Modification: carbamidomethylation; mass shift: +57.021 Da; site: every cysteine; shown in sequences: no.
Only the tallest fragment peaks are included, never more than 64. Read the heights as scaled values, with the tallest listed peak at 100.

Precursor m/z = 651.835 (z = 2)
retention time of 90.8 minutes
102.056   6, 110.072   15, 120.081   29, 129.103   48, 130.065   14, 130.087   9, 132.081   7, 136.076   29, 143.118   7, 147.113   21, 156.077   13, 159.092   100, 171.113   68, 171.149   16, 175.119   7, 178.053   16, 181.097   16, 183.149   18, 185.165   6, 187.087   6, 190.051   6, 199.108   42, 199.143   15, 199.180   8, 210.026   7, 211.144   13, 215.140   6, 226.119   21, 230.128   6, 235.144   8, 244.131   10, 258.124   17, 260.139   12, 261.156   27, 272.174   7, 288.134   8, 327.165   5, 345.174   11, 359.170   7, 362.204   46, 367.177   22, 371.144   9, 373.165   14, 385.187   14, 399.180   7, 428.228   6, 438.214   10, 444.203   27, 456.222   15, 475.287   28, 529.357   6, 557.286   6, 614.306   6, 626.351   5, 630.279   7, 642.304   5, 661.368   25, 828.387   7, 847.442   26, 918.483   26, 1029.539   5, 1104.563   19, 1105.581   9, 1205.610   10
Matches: {"PTWAWWITNK": 0.99}
Share of listed intensity explained: 69%; From protein: Dehydrogenase/reductase SDR family member 7 (DHRS7, Q9Y394); Residues: 302-311; Species: Homo sapiens; Observed mass: 1301.655 Da; Stretches of unproven order: none
Fragment matches:
y1	147.113
y2	261.156
y3	362.204
y4	475.287
y5	661.368
y6	847.442
y7	918.483
y8	1104.563
y9	1205.610
b2	199.108
b3	385.187
b4	456.222
b5	642.304
b6	828.387
y1-H2O	129.103
y1-NH3	130.087
y2-NH3	244.131
y3-NH3	345.174
b2-H2O	181.097
b3-H2O	367.177
b4-H2O	438.214
a2	171.113
a4	428.228
a5	614.306
IT internal	215.140
WA-CO internal	230.128
WA internal	258.124
TW-CO internal	260.139
TW internal	288.134
TWA internal	359.170
WW internal	373.165
WAW internal	444.203
AWWI internal	557.286
WAWW internal	630.279
immonium W	159.092

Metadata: Sampled organism(s): Homo sapiens. Sample conditions: material: colon tissue; method: LC-MS/MS, Q Exactive HF. MS/MS fragmentation: HCD.